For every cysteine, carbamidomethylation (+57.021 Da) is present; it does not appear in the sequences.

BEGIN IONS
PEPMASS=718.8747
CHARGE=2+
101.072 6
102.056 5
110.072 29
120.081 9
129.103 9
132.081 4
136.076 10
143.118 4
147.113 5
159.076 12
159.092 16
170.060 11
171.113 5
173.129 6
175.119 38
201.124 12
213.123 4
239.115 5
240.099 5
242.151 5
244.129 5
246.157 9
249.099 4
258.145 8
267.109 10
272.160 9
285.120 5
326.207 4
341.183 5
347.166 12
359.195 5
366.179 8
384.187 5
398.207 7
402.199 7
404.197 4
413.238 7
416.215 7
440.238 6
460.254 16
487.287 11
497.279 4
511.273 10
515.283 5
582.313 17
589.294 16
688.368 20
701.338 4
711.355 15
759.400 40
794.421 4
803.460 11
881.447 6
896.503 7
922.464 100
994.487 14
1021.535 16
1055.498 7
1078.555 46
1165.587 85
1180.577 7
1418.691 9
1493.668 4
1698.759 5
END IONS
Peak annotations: 922.46 (y8) | 1165.59 (y11) | 1078.56 (y10) | 759.40 (y7) | 175.12 (y1) | 688.37 (y6) | 460.25 (y4) | 1021.54 (y9) | 589.29 (y5) | 159.08 (b2) | 201.12 (int(IS)) | 347.17 (y3) | 487.29 (a6) | 511.27 (y9²⁺) | 136.08 (immonium Y) | 272.16 (b3) | 258.15 (int(GIS)) | 398.21 (b5-H2O) | 413.24 (int(AVEL)) | 416.22 (b5) | 173.13 (int(IS-CO)) | 359.20 (b4) | 244.13 (int(SGV)) | 102.06 (immonium E) | 341.18 (b4-H2O) | 171.11 (int(GI)) | 515.28 (b6) | 143.12 (int(GI-CO)) | 497.28 (b6-H2O)
First choice: TGISGVYAVELGDR, probability 99%
Modifications: none
Elemental formula: C62H101N17O22
Protein: DUF5129 domain-containing protein (SRIMR7_04930, A0ABY3YVE8)
Protein positions: 113-126
Measured neutral mass: 1435.735 Da

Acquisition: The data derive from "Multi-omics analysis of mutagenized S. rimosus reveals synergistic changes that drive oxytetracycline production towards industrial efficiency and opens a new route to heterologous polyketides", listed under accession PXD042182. Derived from Streptomyces rimosus subsp. rimosus. Recorded for this sample: material: cells. Protease: trypsin. The data come from Q Exactive HF. Note that fragments of known charge are reported as if singly charged.